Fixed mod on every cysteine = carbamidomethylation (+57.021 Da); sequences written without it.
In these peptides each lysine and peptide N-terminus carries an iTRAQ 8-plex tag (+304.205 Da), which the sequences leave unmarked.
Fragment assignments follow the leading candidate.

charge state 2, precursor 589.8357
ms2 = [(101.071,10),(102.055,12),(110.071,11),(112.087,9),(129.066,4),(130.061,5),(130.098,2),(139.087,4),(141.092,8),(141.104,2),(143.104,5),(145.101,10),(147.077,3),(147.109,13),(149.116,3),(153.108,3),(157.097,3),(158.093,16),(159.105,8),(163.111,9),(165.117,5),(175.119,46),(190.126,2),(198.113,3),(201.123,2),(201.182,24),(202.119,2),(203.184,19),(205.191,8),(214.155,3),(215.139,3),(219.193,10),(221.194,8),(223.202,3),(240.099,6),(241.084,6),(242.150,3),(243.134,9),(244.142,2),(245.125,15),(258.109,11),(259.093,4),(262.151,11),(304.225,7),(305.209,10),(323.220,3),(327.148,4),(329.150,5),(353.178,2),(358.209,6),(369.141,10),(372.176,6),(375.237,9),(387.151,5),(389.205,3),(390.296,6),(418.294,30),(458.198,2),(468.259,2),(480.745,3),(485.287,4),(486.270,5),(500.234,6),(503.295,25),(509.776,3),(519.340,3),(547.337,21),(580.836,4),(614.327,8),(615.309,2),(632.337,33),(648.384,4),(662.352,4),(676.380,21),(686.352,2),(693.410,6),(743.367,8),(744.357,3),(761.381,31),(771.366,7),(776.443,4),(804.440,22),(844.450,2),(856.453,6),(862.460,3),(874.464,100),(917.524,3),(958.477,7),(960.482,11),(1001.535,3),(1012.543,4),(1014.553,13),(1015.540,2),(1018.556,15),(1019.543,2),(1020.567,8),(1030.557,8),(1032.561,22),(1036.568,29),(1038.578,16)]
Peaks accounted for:
mz,ion
101.07,imm. Q
102.06,imm. E
112.09,imm. R-NH3
158.09,y1-NH3
175.12,y1
244.14,y2-H2O
245.13,y2-NH3
262.15,y2
358.21,y3-NH3
369.14,int(EEQ-H2O)
375.24,y3
387.15,int(EEQ)
390.30,a1
418.29,b1
485.29,y4-H2O
486.27,y4-NH3
500.23,int(EEQL)
503.30,y4
519.34,a2
547.34,b2
580.84,prec-H2O²⁺
614.33,y5-H2O
615.31,y5-NH3
632.34,y5
648.38,a3
676.38,b3
743.37,y6-H2O
744.36,y6-NH3
761.38,y6
776.44,a4
804.44,b4
917.52,b5
Rank 1: LEEQLSR
Conf.: very high, 99%
Competing matches: n/a
Calculated monoisotopic mass: 1177.6610 Da
Precursor error: -3.5 ppm
Share of listed intensity explained: 42%
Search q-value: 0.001
Observed mass: 1177.657 Da
Order taken from the database: none

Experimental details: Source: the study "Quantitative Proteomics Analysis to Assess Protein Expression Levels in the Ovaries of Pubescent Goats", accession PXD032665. Sample origin: Capra hircus. Sample conditions: strain: Anhui white goat; material: ovary; itraq mix: prepubertal and pubertal ovaries. Protein cleavage by trypsin. Spectrometer: Q Exactive HF.